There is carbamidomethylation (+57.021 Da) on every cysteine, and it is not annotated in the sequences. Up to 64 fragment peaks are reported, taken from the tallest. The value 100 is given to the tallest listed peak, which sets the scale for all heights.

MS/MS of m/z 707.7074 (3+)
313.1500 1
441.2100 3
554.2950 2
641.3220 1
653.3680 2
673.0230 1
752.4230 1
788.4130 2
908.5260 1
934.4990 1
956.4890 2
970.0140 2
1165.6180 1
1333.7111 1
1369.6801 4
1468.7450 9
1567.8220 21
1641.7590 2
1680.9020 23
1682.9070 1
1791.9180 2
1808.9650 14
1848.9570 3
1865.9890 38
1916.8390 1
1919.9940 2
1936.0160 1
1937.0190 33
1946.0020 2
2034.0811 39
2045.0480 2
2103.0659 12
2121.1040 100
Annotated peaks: [(788.4130, "y6"), (956.4890, "y8"), (1369.6801, "y11"), (1468.7450, "y12"), (1567.8220, "y13"), (1680.9020, "y14"), (1808.9650, "y15"), (1865.9890, "y16"), (1937.0190, "y17"), (2034.0811, "y18"), (313.1500, "b4"), (441.2100, "b5"), (554.2950, "b6"), (653.3680, "b7"), (752.4230, "b8"), (908.5260, "b9"), (1165.6180, "b11"), (1333.7111, "b13"), (1791.9180, "y15-NH3"), (1848.9570, "y16-NH3"), (1919.9940, "y17-NH3"), (2121.1040, "p")]
Match: SPAGQLVVRPCPAFFYGVR (0.99)
PTMs: only the fixed ones; Calculated monoisotopic mass: 2120.0990 Da; Explained intensity: 92%; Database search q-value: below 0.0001; Protein's organism: Mus musculus; Residues the ladder does not order: P10-C11, P12-A13, F14-R19

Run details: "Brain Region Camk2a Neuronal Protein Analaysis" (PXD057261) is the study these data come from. Organism(s): Mus musculus. Experimental condition: extract: BONCAT-labelled protein enrichment (DBCO beads). Digestion protease: trypsin. Data acquired on timsTOF Pro.